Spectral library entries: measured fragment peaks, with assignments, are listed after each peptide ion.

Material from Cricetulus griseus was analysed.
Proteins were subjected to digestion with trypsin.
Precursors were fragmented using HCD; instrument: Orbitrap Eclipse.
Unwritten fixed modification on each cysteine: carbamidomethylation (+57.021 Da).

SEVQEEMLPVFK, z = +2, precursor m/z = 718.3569
x 157.134 | y 72
x 169.133 | y 63 | label internal PV-CO
x 171.076 | y 84
x 171.114 | y 43
x 173.128 | y 49
x 185.129 | y 44
x 185.165 | y 99
x 189.087 | y 296 | label a2
x 197.128 | y 66 | label internal PV
x 200.140 | y 47 | label internal VQ-CO
x 201.124 | y 54 | label internal EV-CO
x 211.107 | y 59 | label internal EV-H2O
x 215.139 | y 80
x 217.081 | y 960 | label b2
x 226.120 | y 42
x 228.134 | y 281 | label internal VQ
x 229.117 | y 48 | label internal EV
x 241.083 | y 41 | label internal EE-H2O
x 258.108 | y 86 | label internal QE
x 259.093 | y 56 | label internal EE
x 277.119 | y 63
x 294.181 | y 223 | label y2
x 298.140 | y 46 | label b3-H2O
x 316.149 | y 170 | label b3
x 333.176 | y 48
x 344.197 | y 60 | label internal PVF
x 357.177 | y 60 | label internal EVQ
x 370.125 | y 55
x 387.150 | y 55 | label internal QEE
x 393.253 | y 38 | label y3
x 406.158 | y 49
x 425.164 | y 37
x 444.207 | y 38 | label b4
x 490.301 | y 999 | label y4
x 504.267 | y 71
x 519.247 | y 59
x 551.782 | y 267 | label y9-H2O^2
x 555.234 | y 39 | label b5-H2O
x 560.802 | y 61
x 601.803 | y 40 | label y10-NH3^2
x 603.386 | y 187 | label y5
x 626.364 | y 45
x 647.340 | y 38
x 654.323 | y 45
x 675.334 | y 41
x 690.382 | y 46
x 700.363 | y 97
x 709.368 | y 45
x 709.866 | y 108
x 734.425 | y 198 | label y6
x 833.348 | y 41
x 837.397 | y 42
x 846.421 | y 54
x 847.408 | y 48
x 863.464 | y 349 | label y7
x 950.481 | y 41
x 974.497 | y 94 | label y8-H2O
x 992.512 | y 714 | label y8
x 1023.502 | y 59
x 1092.544 | y 57
x 1102.551 | y 58 | label y9-H2O
x 1103.541 | y 218 | label y9-NH3
x 1120.575 | y 348 | label y9
x 1219.647 | y 122 | label y10
P(correct): 99%